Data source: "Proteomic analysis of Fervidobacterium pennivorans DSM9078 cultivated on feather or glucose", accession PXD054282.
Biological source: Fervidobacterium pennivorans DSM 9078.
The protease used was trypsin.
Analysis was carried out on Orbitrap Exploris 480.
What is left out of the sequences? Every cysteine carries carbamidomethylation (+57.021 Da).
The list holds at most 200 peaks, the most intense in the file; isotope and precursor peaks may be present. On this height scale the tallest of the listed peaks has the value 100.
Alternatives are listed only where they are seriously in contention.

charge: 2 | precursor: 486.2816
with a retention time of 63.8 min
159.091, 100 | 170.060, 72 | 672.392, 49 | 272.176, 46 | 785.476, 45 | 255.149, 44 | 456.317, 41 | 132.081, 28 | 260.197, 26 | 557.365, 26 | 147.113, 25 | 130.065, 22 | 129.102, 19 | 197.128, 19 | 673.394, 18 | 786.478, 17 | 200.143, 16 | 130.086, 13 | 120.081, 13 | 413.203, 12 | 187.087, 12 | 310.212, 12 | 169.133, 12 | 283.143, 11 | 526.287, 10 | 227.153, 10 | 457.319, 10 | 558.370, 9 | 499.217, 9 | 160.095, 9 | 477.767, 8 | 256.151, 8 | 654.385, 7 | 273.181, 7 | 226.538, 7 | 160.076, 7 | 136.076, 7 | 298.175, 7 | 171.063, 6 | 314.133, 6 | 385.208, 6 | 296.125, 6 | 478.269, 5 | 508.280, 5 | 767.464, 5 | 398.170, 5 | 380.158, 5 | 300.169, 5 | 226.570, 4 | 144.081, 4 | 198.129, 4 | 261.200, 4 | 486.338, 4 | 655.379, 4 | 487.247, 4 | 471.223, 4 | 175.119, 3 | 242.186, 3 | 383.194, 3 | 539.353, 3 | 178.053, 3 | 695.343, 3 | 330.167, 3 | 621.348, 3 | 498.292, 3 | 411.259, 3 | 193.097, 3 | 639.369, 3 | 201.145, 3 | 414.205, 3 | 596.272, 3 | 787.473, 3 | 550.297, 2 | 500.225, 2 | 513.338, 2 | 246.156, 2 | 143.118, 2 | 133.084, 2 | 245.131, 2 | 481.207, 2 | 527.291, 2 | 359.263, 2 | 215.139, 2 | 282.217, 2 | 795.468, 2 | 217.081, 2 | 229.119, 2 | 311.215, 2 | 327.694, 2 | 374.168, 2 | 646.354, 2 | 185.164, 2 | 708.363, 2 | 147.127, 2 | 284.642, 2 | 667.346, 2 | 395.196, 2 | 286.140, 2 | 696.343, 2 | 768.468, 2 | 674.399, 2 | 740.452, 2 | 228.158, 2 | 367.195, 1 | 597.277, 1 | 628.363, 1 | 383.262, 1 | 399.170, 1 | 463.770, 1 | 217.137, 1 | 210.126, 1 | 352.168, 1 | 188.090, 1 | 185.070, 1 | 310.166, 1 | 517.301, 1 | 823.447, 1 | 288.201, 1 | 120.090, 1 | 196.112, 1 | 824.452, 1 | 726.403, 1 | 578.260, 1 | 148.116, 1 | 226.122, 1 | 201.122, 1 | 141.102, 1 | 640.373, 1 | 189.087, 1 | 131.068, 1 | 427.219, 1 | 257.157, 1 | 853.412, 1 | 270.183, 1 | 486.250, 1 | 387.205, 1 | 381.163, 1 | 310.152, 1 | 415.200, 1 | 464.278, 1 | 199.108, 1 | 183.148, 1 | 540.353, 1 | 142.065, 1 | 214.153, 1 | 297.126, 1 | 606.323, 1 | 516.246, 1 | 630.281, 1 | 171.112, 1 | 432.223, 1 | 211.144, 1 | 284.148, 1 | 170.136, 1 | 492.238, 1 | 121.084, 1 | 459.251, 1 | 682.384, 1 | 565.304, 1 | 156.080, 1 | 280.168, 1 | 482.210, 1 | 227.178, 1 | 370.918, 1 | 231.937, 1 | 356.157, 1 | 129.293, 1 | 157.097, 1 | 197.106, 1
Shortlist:
- WLDTPVIK (prob. 0.99)
Mass error: -0.1 ppm | Matched intensity: 57% | Backbone bonds with an ion: 7 of 7 | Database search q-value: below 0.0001 | From protein: 5'-nucleotidase/2',3'-cyclic phosphodiesterase-like hydrolase (Ferpe_1001, H9UC67) | Neutral mass: 970.549 Da | Order not shown by the fragments: none
Fragment assignments: y(1) at 147.113 | y(2) at 260.197 | y(3) at 359.263 | y(4) at 456.317 | y(5) at 557.365 | y(6) at 672.392 | y(7) at 785.476 | b(2) at 300.169 | b(3) at 415.200 | b(4) at 516.246 | y(1)-H2O at 129.102 | y(1)-NH3 at 130.086 | y(2)-H2O at 242.186 | y(5)-H2O at 539.353 | y(5)-H2O(2+) at 270.183 | y(6)-H2O at 654.385 | y(6)-H2O(2+) at 327.694 | y(7)-H2O at 767.464 | a(2) at 272.176 | a(3) at 387.205 | parent-NH3(2+) at 477.767 | internal PV-CO at 169.133 | internal TP-CO at 171.112 | internal DT-CO at 189.087 | internal PV at 197.128 | internal TP at 199.108 | internal LD-CO at 201.122 | internal DT at 217.081 | internal LD at 229.119 | internal TPV-H2O at 280.168 | internal DTP-H2O at 296.125 | internal TPV at 298.175 | internal PVI at 310.212 | internal DTP at 314.133 | internal LDT at 330.167 | internal TPVI at 411.259 | internal DTPV at 413.203 | internal LDTP at 427.219 | imm W at 159.091 | y(1) iso1 at 148.116 | imm W iso1 at 160.095 | internal PV-CO iso1 at 170.136 | internal PV iso1 at 198.129 | y(2) iso1 at 261.200 | a(2) iso1 at 273.181 | internal DTP-H2O iso1 at 297.126 | internal PVI iso1 at 311.215 | internal DTPV iso1 at 414.205 | y(4) iso1 at 457.319 | parent-NH3(2+) iso1 at 478.269 | y(5)-H2O iso1 at 540.353 | y(5) iso1 at 558.370 | y(6) iso1 at 673.394 | y(6) iso2 at 674.399 | y(7)-H2O iso1 at 768.468 | y(7) iso1 at 786.478